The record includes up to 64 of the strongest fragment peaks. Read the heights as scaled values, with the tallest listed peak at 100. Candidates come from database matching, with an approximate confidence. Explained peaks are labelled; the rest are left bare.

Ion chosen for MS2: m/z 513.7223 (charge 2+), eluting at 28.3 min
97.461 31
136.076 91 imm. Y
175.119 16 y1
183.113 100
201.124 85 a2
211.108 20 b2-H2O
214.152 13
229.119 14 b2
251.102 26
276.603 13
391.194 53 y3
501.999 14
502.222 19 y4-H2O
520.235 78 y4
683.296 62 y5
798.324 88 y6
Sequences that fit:
1) EVDYESER	99%
Precursor error: -0.1 ppm
Cleavages seen: 5 of 7
Residues the ladder does not order: E1-V2, S6-E7

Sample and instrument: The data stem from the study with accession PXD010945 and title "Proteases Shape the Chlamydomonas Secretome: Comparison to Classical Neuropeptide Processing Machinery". Sample organism: Chlamydomonas reinhardtii. The sample: material: soluble secretome of mating gametes; extract: SDS-PAGE gel slice, tryptic digest. The digesting enzyme was trypsin. Spectrometer: Orbitrap Fusion.